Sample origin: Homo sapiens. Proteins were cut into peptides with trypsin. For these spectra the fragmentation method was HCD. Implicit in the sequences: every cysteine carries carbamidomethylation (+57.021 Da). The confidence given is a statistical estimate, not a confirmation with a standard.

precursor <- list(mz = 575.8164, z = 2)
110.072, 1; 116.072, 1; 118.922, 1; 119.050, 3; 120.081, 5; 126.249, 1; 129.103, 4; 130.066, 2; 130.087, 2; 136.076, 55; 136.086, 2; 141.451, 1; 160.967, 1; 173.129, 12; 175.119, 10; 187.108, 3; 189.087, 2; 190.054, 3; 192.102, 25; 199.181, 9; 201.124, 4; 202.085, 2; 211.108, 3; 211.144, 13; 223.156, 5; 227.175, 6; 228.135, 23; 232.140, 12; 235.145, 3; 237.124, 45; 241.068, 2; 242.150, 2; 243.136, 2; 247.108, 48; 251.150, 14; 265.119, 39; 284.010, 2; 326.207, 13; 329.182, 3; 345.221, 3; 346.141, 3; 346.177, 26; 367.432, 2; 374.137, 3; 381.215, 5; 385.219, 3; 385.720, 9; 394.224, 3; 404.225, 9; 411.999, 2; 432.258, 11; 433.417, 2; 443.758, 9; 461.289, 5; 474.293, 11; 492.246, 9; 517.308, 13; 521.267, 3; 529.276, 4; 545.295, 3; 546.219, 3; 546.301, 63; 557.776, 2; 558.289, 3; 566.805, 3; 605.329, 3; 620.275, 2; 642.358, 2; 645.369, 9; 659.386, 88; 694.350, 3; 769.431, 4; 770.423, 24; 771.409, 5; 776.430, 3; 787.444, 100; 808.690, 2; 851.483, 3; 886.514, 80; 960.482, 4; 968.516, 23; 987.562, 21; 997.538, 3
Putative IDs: {"YTVQINSIGR": "99%"}
Theoretical neutral mass: 1149.6142 Da
Protein match: Arachidonate 12-lipoxygenase, 12R-type (ALOX12B, O75342)
Position in protein: 433-442
Species: Homo sapiens
Measured neutral mass: 1149.618 Da
Peak identities: 136.076: imm. Y | 173.129: int(TV-CO) | 175.119: y1 | 201.124: int(TV) | 202.085: int(NS) | 228.135: int(VQ) | 232.140: y2 | 237.124: a2 | 242.150: int(QI) | 247.108: b2-H2O | 265.119: b2 | 329.182: int(TVQ) | 345.221: y3 | 346.177: b3-H2O | 385.219: y7-H2O²⁺ | 394.224: y7²⁺ | 432.258: y4 | 443.758: y8²⁺ | 492.246: b4 | 529.276: y5-NH3 | 546.301: y5 | 566.805: prec-H2O²⁺ | 605.329: b5 | 642.358: y6-NH3 | 659.386: y6 | 769.431: y7-H2O | 770.423: y7-NH3 | 787.444: y7 | 886.514: y8 | 987.562: y9